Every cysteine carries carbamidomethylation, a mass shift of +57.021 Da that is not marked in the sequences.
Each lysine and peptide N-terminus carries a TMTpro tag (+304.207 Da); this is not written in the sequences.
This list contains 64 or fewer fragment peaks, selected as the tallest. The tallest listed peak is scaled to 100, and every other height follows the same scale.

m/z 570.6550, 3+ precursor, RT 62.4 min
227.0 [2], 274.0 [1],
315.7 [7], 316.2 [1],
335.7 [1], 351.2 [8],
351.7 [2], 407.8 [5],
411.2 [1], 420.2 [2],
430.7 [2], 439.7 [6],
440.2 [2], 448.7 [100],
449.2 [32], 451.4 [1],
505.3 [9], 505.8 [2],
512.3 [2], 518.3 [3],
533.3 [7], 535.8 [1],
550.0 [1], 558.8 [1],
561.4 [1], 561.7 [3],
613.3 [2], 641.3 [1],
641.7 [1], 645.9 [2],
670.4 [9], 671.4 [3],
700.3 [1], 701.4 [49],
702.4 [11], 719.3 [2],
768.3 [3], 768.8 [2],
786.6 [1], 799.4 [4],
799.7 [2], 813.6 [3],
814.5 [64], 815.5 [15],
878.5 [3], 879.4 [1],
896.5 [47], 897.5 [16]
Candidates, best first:
* DLPALPEGTTHVR	99%
PTMs: only the fixed ones; Formula: C69[13C]7H125N19[15N]2O23; Monoisotopic mass: 1708.9433 Da; Error: -0.1 ppm; Precursor neutral mass: 1708.943 Da; Residues whose order the peaks leave open: D1-L2, G8-V12
Annotation: 670.4 is y6 | 799.4 is y7 | 896.5 is y8 | 448.7 is y8^2 | 533.3 is b2 | 315.7 is b3^2 | 701.4 is b4 | 351.2 is b4^2 | 814.5 is b5 | 407.8 is b5^2 | 768.3 is b12^2 | 878.5 is y8-H2O | 505.3 is y9^2 or a2 | 671.4 is y6+i | 702.4 is b4+i | 815.5 is b5+i | 879.4 is y8-H2O+i | 897.5 is y8+i

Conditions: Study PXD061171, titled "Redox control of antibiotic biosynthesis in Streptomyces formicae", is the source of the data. The sample is from Streptomyces formicae. Recorded for this sample: material: whole-cell biomass; medium: SFM agar; time: 5 days growth. The digesting enzyme was trypsin. MS/MS on Orbitrap Eclipse, fragmentation by CID. Fragment m/z values are accurate only to about 0.5.